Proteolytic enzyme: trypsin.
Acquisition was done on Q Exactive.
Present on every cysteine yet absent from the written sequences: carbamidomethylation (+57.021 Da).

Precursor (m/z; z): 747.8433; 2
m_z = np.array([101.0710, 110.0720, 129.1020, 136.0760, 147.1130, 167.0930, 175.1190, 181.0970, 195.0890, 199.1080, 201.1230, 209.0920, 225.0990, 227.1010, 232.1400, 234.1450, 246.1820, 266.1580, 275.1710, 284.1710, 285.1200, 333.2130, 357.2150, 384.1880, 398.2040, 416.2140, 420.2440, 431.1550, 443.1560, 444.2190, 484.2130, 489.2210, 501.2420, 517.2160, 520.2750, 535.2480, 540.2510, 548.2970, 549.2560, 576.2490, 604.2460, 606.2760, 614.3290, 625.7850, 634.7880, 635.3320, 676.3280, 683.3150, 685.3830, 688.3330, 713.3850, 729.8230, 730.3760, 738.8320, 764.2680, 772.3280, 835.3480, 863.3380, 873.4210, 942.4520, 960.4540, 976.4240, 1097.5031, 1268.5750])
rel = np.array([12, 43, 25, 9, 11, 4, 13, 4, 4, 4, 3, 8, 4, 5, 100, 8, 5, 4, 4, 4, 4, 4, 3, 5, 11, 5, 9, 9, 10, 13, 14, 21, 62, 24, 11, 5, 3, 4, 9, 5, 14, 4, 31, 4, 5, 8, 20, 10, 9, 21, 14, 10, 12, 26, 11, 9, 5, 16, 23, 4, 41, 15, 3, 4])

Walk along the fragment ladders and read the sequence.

Precursor neutral mass is 1493.672 Da (m/z 747.8433, charge state 2+).

With water plus a proton (19.018) as the starting point, the y ladder from the C-terminus reads:
y1 175.1190: +156.1012 = R
y2 232.1400: +57.0210 = G
y4 444.2190: +212.0790 = a gap that may be D + P (this step gives no order)
y5 501.2420: +57.0230 = G
y6 614.3290: +113.0870 = L/I
y7 713.3850: +99.0560 = V
y8 873.4210: +160.0360 = C(+57.02)
y9 960.4540: +87.0330 = S
y10 1097.5031: +137.0491 = H
y? 1268.5750: +171.0719 = a gap that may be G + N (this step gives no order)
Remainder from the last y ion to MH+: 226.10 = a gap that may be E + P (this step gives no order)

These singly charged ions give only part of the sequence: (226.10 Da)(171.0719 Da)HSCVLG(212.0790 Da)GR. Mass does not tell L from I, so L stands for either.

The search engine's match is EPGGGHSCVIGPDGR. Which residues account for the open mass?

226.10 = EP (calculated 226.095)
171.0719 = GGG (calculated 171.064)
212.0790 = PD (calculated 212.080)
The whole peptide comes to 1493.668 Da, against 1493.672 measured.

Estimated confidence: almost certain
Annotation: y2 at 232.14; y5 at 501.24; immonium H at 110.07; y9 at 960.45; y6 at 614.33; precursor-H2O²⁺ at 738.83; b6-H2O at 517.22; y8 at 873.42; b9-H2O at 863.34; b10-H2O at 976.42; b7-H2O at 604.25; y7 at 713.39; y5-NH3 at 484.21; y1 at 175.12; y4 at 444.22; b8-H2O at 764.27; y14²⁺ at 683.32; y10²⁺ at 549.26; b2-H2O at 209.09; b2 at 227.10; y13²⁺ at 634.79; int. HS at 225.10; y13-H2O²⁺ at 625.79; a2 at 199.11; y9-H2O at 942.45; y12²⁺ at 606.28; y13 at 1268.58; y10 at 1097.50; y10-H2O²⁺ at 540.25